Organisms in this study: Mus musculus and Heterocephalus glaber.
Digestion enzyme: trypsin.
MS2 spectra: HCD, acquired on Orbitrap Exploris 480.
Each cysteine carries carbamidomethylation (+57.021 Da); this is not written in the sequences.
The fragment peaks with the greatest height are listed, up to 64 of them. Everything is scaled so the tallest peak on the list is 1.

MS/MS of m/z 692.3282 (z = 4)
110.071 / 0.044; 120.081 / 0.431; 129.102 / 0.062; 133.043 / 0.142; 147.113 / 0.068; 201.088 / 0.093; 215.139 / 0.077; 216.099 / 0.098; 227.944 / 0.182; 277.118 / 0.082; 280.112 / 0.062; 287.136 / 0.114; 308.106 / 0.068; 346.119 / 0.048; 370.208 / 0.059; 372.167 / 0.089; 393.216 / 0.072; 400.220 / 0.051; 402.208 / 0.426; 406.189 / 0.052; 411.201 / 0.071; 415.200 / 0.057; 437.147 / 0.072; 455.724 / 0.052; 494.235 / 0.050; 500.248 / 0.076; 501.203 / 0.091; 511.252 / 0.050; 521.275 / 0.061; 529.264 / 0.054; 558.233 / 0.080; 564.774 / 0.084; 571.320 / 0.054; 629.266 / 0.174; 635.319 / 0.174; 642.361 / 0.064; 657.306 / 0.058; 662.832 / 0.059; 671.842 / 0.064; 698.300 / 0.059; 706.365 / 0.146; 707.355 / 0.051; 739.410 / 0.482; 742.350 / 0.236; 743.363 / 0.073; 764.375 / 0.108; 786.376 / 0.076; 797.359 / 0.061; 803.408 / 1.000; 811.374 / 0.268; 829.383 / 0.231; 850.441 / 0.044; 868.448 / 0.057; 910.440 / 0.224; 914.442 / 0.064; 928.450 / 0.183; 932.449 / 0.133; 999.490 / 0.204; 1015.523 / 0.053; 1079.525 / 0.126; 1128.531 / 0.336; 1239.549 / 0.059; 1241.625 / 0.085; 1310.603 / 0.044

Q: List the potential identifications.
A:
1. AYHEQLSVAEITNACFEPANQM(+15.99)VK (99%)

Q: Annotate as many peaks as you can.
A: 110.071: imm H; 120.081: imm F; 129.102: y1-H2O+; 133.043: imm C(cam); 147.113: y1+; 201.088: int AE; 215.139: int IT; 216.099: int TN; 277.118: int FE; 280.112: int CF-CO; 287.136: int TNA; 308.106: int CF; 346.119: int NAC; 370.208: y7-CH4SO++; 372.167: b3+; 393.216: y3+; 400.220: int ITNA; 402.208: y7++; 406.189: b7-H2O++; 411.201: int PANQ; 415.200: b7++; 437.147: int CFE; 455.724: b8-H2O++; 500.248: b9++; 501.203: b4+; 521.275: y4+; 558.233: int YHEQ; 564.774: b10++; 571.320: y5-CH4SO+; 629.266: b5+; 635.319: y5+; 642.361: y6-CH4SO+; 657.306: int PANQM(+15.99)V; 662.832: b12-H2O++; 671.842: b12++; 739.410: y7-CH4SO+; 742.350: b6+; 764.375: b14++; 786.376: y7-NH3+; 803.408: y7+; 811.374: b7-H2O+; 829.383: b7+; 868.448: y8-CH4SO+; 910.440: b8-H2O+; 914.442: y8-H2O+; 928.450: b8+; 932.449: y8+; 999.490: b9+; 1015.523: y9-CH4SO+; 1079.525: y9+; 1128.531: b10+; 1239.549: y10+; 1241.625: b11+